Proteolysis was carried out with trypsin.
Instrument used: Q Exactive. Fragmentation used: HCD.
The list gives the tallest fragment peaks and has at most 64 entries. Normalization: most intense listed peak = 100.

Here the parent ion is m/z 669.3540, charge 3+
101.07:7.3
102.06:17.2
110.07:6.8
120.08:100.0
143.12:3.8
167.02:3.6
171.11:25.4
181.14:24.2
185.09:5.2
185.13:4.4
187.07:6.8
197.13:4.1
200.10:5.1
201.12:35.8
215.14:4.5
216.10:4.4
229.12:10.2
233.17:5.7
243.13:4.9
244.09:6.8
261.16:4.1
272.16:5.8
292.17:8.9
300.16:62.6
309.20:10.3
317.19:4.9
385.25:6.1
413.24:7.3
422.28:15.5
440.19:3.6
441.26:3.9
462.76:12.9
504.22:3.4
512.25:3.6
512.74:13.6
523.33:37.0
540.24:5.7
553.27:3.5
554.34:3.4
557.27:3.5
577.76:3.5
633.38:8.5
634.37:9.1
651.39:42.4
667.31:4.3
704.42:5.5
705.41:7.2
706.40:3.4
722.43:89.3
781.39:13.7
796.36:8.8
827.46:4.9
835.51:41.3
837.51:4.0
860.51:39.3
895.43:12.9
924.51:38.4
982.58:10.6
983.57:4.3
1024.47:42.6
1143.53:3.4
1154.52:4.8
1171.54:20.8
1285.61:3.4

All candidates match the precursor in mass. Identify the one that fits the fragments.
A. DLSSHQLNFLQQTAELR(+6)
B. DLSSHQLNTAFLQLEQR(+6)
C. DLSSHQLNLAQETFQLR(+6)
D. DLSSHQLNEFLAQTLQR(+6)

Answer D: DLSSHQLNEFLAQTLQR(+6).

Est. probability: 0.99
Peak labels: y1 +R(+6) (181.14) | y2 +Q (309.20) | y3 +L (422.28) | y4 +T (523.33) | y5 +Q (651.39) | y6 +A (722.43) | y7 +L (835.51) | y8 +F (982.58) | b2 +DL (229.12) | b5 +SSH (540.24) | b7 +QL (781.39) | b8 +N (895.43) | b9 +E (1024.47) | b9²⁺ (512.74) | b10 +F (1171.54) | y2-NH3 (292.17) | y5-H2O (633.38) | y5-NH3 (634.37) | y5-H2O²⁺ (317.19) | y6-H2O (704.42) | y6-NH3 (705.41) | b9-NH3²⁺ (504.22) | b10-NH3 (1154.52) | b10-NH3²⁺ (577.76) | a2 (201.12) | a5 (512.25) | internal LA (185.13) | internal TL-H2O (197.13) | internal AQ (200.10) | internal TL (215.14) | internal NE-CO (216.10) | internal FL-CO (233.17) | internal NE (244.09) | internal FL (261.16) | internal SSHQ (440.19) | imm(Q) (101.07) | imm(E) (102.06) | imm(H) (110.07) | imm(F) (120.08)